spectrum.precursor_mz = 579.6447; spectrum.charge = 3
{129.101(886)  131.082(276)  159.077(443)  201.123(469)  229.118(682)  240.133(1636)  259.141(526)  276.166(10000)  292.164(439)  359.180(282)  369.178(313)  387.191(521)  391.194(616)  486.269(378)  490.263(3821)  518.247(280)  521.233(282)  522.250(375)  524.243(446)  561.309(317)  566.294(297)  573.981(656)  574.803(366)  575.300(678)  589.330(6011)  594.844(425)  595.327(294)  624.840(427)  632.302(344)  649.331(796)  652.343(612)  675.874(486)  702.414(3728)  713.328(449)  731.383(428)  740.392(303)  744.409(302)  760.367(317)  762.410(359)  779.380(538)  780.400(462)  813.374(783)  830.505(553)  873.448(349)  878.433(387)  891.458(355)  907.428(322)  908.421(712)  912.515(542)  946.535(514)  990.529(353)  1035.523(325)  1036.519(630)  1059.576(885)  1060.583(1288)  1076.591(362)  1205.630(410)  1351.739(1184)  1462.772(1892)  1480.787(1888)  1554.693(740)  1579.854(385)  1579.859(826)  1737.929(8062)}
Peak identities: {"y2+": 276.166, "y3+": 391.194, "y4+": 490.263, "y5+": 589.330, "y6+": 702.414, "y7+": 830.505, "y9+": 1059.576, "y11++": 675.874, "y12++": 740.392, "b2+": 159.077, "b4+": 387.191, "b8+": 907.428, "b9+": 1035.523, "b10++": 574.803, "b13++": 731.383, "y2-NH3+": 259.141, "y12-NH3+": 1462.772, "b3-H2O+": 240.133, "b4-H2O+": 369.178, "b10-NH3++": 566.294, "a2+": 131.082, "internal TV": 201.123, "internal VE": 229.118, "internal YK": 292.164, "internal KNDK": 486.269, "internal YKND": 521.233}
Matches:
1) GTVEYKNDKLVVDTR (0.99)
PTMs: none; Formula: C75H125N21O26; Calculated monoisotopic mass: 1735.9105 Da; Precursor error: +1.0 ppm; Explained intensity: 55%; Backbone bonds with an ion: 10 of 14; Residues the ladder does not order: G1-T2, Y5-K6, N7-D8, T14-R15

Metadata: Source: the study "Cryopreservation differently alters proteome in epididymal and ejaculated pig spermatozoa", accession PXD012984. The origin of the sample is Sus scrofa domesticus. Digestion: trypsin. For these measurements the instrument was TripleTOF 5600.